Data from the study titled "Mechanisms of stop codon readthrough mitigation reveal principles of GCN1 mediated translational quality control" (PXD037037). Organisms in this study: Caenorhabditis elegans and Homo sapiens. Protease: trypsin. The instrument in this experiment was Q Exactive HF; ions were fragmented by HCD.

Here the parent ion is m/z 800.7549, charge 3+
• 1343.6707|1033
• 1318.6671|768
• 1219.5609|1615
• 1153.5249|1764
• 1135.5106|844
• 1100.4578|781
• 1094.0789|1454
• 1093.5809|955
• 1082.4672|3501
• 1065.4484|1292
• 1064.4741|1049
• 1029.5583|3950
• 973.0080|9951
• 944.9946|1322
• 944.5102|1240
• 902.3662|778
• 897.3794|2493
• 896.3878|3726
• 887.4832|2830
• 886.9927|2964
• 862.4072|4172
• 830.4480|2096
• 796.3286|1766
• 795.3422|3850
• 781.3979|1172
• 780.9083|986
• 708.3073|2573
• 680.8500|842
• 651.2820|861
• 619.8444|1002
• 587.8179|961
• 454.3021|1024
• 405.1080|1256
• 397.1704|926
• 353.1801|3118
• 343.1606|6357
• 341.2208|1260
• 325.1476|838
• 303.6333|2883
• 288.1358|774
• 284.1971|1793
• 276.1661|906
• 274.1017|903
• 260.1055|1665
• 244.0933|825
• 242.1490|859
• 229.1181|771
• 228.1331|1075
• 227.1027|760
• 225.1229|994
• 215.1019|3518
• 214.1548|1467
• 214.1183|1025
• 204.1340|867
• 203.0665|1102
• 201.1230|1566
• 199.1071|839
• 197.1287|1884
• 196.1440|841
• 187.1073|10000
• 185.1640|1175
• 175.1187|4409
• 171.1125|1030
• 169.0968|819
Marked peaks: y1+ +R 175.1187; y9++ 587.8179; y11++ +GE 680.8500; y13++ +TV 780.9083; y14++ +V 830.4480; y15++ +I 886.9927; y16++ +D 944.5102; y17++ +G 973.0080; y18++ +I 1029.5583; y19++ +Q 1093.5809; b2+ +DV 215.1019; b3+ +Q 343.1606; y11-NH3+ 1343.6707; b3-H2O+ 325.1476; a2+ 187.1073; int(IG) 171.1125; int(VT) 201.1230; int(QI-CO) 214.1548; int(VQ) 228.1331; int(DI) 229.1181; int(QI) 242.1490; y19++ 13C 1094.0789
Match: DVQIGDIVTVGEC[Carbamidomethyl]RPLSK[Carboxymethyl]TVR [more likely than not]
Measured neutral mass: 2399.243 Da